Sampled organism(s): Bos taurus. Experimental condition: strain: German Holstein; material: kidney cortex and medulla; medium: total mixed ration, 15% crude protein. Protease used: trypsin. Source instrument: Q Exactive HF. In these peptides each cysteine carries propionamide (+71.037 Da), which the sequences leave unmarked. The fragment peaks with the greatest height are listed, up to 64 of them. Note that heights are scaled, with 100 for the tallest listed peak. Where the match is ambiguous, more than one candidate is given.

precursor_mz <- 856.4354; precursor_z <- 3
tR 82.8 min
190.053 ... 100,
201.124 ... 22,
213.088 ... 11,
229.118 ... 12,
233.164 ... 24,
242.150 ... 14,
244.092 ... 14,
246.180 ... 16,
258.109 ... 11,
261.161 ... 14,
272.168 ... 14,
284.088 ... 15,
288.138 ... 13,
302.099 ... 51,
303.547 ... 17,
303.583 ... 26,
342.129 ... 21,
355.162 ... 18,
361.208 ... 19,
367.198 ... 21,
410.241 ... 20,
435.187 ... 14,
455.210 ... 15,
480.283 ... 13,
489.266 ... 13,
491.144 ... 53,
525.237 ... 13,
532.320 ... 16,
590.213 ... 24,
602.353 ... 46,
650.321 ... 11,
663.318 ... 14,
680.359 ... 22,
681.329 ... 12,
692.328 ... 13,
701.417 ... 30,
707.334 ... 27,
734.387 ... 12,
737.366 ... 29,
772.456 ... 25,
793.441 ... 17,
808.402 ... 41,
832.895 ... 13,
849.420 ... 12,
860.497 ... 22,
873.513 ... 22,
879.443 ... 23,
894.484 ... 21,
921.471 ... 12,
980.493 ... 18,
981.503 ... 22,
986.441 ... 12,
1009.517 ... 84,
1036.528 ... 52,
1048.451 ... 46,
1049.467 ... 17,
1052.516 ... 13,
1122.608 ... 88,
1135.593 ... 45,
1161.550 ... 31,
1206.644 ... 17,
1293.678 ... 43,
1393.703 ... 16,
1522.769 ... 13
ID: GGFKDTTPDELLSAVM[Dioxidation]TAVLQDVK
Posterior probability: 90%
Molecular formula: C111H183N27O40S
Calculated mass: 2566.2836 Da
Error: +0.3 ppm
Precursor neutral mass: 2566.284 Da
Residues whose order the peaks leave open: G1-T6, P8-E10, V23-K24
Ion assignments:
mz,ion
246.18,y2
361.21,y3
489.27,y4
602.35,y5
701.42,y6
772.46,y7
873.51,y8
1036.53,y9
1135.59,y10
1206.64,y11
1293.68,y12
981.50,y18^2
707.33,b7
1048.45,b10
1161.55,b11
681.33,b13^2
342.13,int PDE
435.19,int AVM[Dioxidation]T
455.21,int PDEL